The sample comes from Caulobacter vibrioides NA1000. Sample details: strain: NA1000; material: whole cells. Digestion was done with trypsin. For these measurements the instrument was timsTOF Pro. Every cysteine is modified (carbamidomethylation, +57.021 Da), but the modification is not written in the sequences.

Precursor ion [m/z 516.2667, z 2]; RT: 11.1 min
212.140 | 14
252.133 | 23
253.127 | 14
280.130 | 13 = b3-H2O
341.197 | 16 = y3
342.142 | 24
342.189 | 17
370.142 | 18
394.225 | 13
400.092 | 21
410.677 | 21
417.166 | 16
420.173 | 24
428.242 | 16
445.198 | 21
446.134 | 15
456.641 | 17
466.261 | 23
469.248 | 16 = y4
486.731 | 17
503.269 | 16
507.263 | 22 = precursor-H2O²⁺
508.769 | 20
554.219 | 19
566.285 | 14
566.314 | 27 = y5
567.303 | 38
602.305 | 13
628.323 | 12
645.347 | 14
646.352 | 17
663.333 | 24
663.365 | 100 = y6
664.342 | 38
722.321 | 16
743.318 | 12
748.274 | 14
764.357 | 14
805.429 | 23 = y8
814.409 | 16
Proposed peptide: EPAAPPQHGK (99%)
PTMs: none
Formula: C45H70N14O14
Calculated monoisotopic mass: 1030.5196 Da
Error: -0.7 ppm
Explained intensity: 26%
Backbone bonds with an ion: 5 of 9
Protein match: Melibiose carrier protein (CCNA_01822, A0A0H3C8W4)
Position in protein: 206-215
Protein's organism: Caulobacter vibrioides
Precursor neutral mass: 1030.519 Da